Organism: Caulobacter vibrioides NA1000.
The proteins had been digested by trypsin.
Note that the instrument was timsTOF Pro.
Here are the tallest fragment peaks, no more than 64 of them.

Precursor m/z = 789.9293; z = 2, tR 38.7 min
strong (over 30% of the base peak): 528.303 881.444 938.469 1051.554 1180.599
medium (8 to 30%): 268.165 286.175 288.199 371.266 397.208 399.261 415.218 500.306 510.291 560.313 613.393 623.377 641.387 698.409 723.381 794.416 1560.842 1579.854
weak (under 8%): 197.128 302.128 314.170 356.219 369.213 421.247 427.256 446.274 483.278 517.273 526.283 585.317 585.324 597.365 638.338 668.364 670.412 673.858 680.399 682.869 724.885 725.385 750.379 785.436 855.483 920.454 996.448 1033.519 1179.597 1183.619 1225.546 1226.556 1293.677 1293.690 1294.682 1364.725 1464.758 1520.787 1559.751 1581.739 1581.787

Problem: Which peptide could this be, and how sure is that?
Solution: LTALELGSAYNSALR
Conf.: 0.99

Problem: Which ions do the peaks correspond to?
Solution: 288.199 y_2, 446.274 y_4, 560.313 y_5, 723.381 y_6, 794.416 y_7, 881.444 y_8, 938.469 y_9, 1051.554 y_10, 526.283 y_10++, 1180.599 y_11, 1293.677 y_12, 1364.725 y_13, 682.869 y_13++, 286.175 b_3, 399.261 b_4, 528.303 b_5, 641.387 b_6, 698.409 b_7, 785.436 b_8, 920.454 y_9-H2O, 517.273 y_10-H2O++, 638.338 y_12-H2O++, 673.858 y_13-H2O++, 724.885 y_14-NH3++, 197.128 b_2-H2O, 268.165 b_3-H2O, 510.291 b_5-H2O, 623.377 b_6-H2O, 680.399 b_7-H2O, 371.266 a_4, 500.306 a_5, 613.393 a_6, 670.412 a_7, 314.170 internal ALE, 356.219 internal LEL, 415.218 internal TALE, 427.256 internal ALEL, 1294.682 y_12 M+1

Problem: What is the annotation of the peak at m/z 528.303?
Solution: The signal at m/z 528.303 is annotated b_5: the first 5 residues (LTALE), charge 1+.

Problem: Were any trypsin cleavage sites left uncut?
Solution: There are none.

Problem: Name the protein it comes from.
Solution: Phosphatidylglycerophosphate synthase (CCNA_01217, A0A0H3C8X4), residues 116 to 130.

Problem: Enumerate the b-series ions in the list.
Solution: b3, b4, b5, b6, b7 and b8.